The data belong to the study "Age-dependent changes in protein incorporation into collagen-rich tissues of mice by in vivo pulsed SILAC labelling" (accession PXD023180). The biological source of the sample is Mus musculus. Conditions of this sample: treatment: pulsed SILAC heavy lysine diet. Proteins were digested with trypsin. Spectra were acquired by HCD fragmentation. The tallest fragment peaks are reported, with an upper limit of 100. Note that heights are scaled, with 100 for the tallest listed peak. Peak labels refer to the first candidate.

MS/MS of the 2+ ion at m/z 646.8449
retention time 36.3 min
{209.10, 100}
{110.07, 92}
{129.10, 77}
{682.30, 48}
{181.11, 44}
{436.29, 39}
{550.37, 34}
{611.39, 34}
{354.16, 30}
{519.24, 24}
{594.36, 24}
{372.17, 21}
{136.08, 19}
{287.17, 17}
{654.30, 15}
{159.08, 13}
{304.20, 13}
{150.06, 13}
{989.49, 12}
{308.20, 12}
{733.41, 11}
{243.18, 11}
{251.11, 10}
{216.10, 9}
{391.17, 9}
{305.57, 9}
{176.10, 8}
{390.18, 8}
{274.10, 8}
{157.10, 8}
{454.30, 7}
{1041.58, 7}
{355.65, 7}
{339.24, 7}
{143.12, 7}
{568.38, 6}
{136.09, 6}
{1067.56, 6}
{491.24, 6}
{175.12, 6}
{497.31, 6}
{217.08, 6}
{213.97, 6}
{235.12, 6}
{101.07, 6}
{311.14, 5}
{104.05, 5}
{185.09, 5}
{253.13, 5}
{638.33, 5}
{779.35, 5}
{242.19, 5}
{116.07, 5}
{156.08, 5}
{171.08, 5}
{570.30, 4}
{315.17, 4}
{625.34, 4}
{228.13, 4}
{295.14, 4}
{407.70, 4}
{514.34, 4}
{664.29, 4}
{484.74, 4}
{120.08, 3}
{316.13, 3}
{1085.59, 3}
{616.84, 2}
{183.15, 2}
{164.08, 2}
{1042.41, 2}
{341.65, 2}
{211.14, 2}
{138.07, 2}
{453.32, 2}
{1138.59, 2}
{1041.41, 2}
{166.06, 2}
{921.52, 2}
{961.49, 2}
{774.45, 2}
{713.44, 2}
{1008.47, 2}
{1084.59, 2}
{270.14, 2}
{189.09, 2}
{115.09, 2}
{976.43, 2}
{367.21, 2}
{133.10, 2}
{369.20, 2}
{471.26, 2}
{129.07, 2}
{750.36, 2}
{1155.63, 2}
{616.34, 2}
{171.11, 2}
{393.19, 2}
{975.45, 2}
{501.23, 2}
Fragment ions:
176.10	y_1 +R(+0.98)
304.20	y_2 +K
514.34	y_4 +PL
611.39	y_5 +P
774.45	y_6 +Y
921.52	y_7 +F
1084.59	y_8 +Y
1155.63	y_9 +A
209.10	b_2 +HA
372.17	b_3 +Y
519.24	b_4 +F
682.30	b_5 +Y
341.65	b_5(2+)
779.35	b_6 +P
390.18	b_6(2+)
989.49	b_8 +PL
159.08	y_1-17
287.17	y_2-17
497.31	y_4-17
594.36	y_5-17
1067.56	y_8-17
1138.59	y_9-17
354.16	b_3-18
501.23	b_4-18
664.29	b_5-18
181.11	a_2
491.24	a_4
654.30	a_5
961.49	a_8
638.33	precursor-17(2+)
183.15	int. PL-28
211.14	int. PL
242.19	int. LK
308.20	int. PPL
311.14	int. YF
339.24	int. PLK
436.29	int. PPLK
471.26	int. YPPL
110.07	immonium H
120.08	immonium F
136.08	immonium Y
1085.59	y_8 isotope
Interpretation: HAYFYPPLKR(+0.98)
Match confidence: 90%
Alternative assignments: none
Modified residues: citrullination on R10
Monoisotopic mass: 1291.6713 Da
Intensity explained: 64%
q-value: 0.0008
Source protein: Integrin-binding sialoprotein (Ibsp, Q61711)
Residues: 48-57
Precursor neutral mass: 1291.675 Da